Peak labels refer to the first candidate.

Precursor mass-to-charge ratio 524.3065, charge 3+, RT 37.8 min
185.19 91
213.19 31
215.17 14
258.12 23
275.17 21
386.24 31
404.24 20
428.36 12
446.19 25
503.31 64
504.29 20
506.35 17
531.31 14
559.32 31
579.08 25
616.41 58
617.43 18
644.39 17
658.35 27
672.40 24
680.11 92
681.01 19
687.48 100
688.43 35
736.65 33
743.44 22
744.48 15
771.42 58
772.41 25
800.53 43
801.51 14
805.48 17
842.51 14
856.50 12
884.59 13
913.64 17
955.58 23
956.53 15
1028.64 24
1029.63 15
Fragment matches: 275.17 [y2 +QK] | 404.24 [y3 +E] | 503.31 [y4 +V] | 616.41 [y5 +L] | 687.48 [y6 +A] | 800.53 [y7 +L] | 913.64 [y8 +I] | 1028.64 [y9 +D] | 579.08 [y10^2 +K] | 680.11 [y12^2 +SD] | 736.65 [y13^2 +I] | 213.19 [b2 +VI] | 658.35 [b6] | 771.42 [b7 +I] | 884.59 [b8 +L] | 955.58 [b9 +A] | 185.19 [a2] | 504.29 [y4 isotope] | 617.43 [y5 isotope] | 688.43 [y6 isotope] | 772.41 [b7 isotope] | 801.51 [y7 isotope] | 956.53 [b9 isotope] | 1029.63 [y9 isotope]
Putative peptide: VISDKDILALVEQK
Assignment confidence: 99%
Runners-up: none
Mods: none; Calculated monoisotopic mass: 1569.8978 Da; Error: -0.1 ppm; Intensity explained: 74%; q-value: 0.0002; Observed mass: 1569.898 Da

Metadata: Experimental condition: organism: enrichment culture (Acetobacterium wieringae and Comamonas sp.); material: cells; medium: H2/bicarbonate minimal medium; treatment: no isoprene; time: 10 days. Proteolysis was carried out with trypsin. The peptide ions were fragmented by HCD; the mass spectrometer was Orbitrap Fusion Lumos. Fragment m/z values are accurate only to about 0.5.